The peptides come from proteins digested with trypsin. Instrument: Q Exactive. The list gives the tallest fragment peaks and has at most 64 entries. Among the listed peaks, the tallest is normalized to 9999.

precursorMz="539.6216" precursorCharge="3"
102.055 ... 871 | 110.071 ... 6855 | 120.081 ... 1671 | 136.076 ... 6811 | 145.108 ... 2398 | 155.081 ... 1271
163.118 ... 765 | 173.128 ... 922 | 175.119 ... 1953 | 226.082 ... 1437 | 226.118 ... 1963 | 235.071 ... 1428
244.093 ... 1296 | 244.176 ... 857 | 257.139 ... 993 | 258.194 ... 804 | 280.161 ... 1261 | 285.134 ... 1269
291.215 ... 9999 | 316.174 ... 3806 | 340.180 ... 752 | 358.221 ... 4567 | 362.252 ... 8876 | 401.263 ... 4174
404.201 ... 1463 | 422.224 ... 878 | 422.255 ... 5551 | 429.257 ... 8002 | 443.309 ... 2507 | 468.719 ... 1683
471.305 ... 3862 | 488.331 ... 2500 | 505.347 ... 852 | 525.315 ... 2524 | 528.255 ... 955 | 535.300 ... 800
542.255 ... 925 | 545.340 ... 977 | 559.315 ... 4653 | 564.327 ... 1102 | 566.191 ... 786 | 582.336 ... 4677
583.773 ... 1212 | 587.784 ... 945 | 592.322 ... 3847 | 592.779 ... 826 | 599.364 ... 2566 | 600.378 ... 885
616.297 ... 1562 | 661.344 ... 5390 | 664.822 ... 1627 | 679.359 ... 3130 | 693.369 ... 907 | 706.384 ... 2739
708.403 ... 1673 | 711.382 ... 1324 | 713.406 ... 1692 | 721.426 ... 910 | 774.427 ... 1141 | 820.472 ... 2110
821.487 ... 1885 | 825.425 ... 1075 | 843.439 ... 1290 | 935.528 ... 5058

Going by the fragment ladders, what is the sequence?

The precursor appears at m/z 539.6216 with charge 3+; its neutral mass is 1615.843 Da.

With water plus a proton (19.018) as the starting point, the y ladder from the C-terminus reads:
y1 291.215: +272.197 = K(+144.10)
y2 362.252: +71.037 = A
y3 525.315: +163.063 = Y
y4 582.336: +57.021 = G
y5 711.382: +129.046 = E
y6 825.425: +114.043 = N
From the last y ion up to MH+: 791.43 = a gap, not read here

The b series goes from the N-terminus, and its starting value is a proton (1.007):
b2 316.174: +315.167 = possibly G + N, after taking off the terminal +144.10 (order not shown)
b3 429.257: +113.083 = L/I
b4 592.322: +163.065 = Y
b5 679.359: +87.037 = S

Joining the ladders at b 679.359 and y 825.425: 113.07 = L/I

Putting the steps together: [315.167]LYSLNEGYAK[iTRAQ4plex]. This is not a full sequence. I and L are not distinguished.

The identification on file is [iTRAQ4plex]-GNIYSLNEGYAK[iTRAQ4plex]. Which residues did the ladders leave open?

[iTRAQ4plex]-GN weighs 315.166, for the gap of 315.167.
Its calculated mass is 1615.845 Da, and the precursor gives 1615.843.

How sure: 0.99
Annotated peaks:
291.22 y1
362.25 y2
429.26 b3
136.08 imm Y
661.34 b5-H2O
582.34 y4
401.26 a3
592.32 b4
316.17 b2
679.36 b5
525.32 y3
145.11 tag ion
226.08 int. NE-H2O
711.38 y5
244.09 int. NE
774.43 b6-H2O
564.33 y4-H2O
825.43 y6
693.37 y5-H2O
102.06 imm E